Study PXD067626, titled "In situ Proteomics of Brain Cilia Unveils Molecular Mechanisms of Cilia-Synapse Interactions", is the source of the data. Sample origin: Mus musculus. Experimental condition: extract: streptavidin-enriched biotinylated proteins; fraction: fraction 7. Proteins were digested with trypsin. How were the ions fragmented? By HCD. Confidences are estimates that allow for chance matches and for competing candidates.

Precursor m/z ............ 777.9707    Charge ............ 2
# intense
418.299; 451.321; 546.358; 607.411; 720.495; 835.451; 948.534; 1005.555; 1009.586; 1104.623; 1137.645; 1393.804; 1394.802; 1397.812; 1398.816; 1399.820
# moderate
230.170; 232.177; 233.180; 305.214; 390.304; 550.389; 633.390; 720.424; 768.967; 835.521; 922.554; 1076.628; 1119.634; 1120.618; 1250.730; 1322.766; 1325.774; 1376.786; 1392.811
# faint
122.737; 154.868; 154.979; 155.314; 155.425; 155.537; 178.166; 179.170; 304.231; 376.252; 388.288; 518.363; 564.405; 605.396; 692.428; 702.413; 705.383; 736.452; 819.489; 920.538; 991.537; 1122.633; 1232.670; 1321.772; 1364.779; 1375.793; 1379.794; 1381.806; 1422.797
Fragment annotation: 451.32 = y1+ +K[+304.2071], 550.39 = y2+ +V, 607.41 = y3+ +G, 720.50 = y4+ +L, 835.52 = y5+ +D, 922.55 = y6+ +S, 1009.59 = y7+ +S, 1137.65 = y8+ +Q, 418.30 = b1+ +[+304.2071]-L, 546.36 = b2+ +Q, 633.39 = b3+ +S, 720.42 = b4+ +S, 835.45 = b5+ +D, 948.53 = b6+ +L, 1005.56 = b7+ +G, 1104.62 = b8+ +V, 1119.63 = y8-H2O+, 1120.62 = y8-NH3+, 702.41 = b4-H2O+, 390.30 = a1+, 518.36 = a2+, 605.40 = a3+, 692.43 = a4+, 920.54 = a6+, 1076.63 = a8+, 768.97 = parent-H2O++, 305.21 = whole tag
Proposed sequence: [+304.2071]-LQSSDLGVK[+304.2071]
Match probability: 99%
Close rivals: none
Modified residues: a TMTpro tag on the N-terminus and a TMTpro tag on K9
Error: -0.4 ppm
Intensity explained: 53%
Bonds covered: 8 of 8
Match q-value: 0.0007
Organism: Mus musculus
Observed mass: 1553.927 Da